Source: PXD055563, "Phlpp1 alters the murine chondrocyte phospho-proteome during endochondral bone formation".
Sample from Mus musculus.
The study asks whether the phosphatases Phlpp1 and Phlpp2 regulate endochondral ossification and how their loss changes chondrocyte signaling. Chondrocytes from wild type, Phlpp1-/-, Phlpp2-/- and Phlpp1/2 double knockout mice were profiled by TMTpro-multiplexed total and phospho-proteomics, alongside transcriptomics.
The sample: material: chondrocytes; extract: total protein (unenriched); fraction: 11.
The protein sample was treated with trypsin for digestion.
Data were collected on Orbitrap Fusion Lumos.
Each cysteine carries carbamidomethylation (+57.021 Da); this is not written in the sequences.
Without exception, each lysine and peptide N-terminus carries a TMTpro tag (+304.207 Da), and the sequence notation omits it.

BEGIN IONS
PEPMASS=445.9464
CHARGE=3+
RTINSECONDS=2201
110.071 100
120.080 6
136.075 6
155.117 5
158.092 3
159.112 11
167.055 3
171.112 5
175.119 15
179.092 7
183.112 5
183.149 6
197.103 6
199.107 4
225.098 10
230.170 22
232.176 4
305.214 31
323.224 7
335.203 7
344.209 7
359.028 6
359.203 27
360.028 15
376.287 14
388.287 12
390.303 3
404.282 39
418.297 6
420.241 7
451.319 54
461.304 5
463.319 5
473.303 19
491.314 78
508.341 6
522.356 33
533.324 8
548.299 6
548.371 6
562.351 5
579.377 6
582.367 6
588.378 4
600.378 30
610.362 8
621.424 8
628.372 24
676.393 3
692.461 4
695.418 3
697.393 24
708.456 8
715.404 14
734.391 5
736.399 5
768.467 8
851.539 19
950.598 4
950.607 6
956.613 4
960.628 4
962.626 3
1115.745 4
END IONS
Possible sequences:
1. VSHSVAK, near certain
PTMs: only the fixed ones
Elemental formula: C47[13C]14H104N12[15N]4O16
Mass error: +0.5 ppm
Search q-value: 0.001
Source protein: E3 ubiquitin-protein ligase ARIH2 (Arih2, Q9Z1K6)
Location: 85-91
Organism: Mus musculus
Neutral mass: 1334.817 Da
Order taken from the database: none
Matched peaks: {"H immonium": 110.071, "VA internal": 171.112, "SH-CO internal": 197.103, "SH internal": 225.098, "whole tag": 305.214, "a1": 376.287, "b1": 404.282, "y1": 451.319, "a2": 463.319, "b2-H2O": 473.303, "b2": 491.314, "y2": 522.356, "a3": 600.378, "b3-H2O": 610.362, "y3": 621.424, "b3": 628.372, "b4-H2O": 697.393, "y4": 708.456, "b4": 715.404}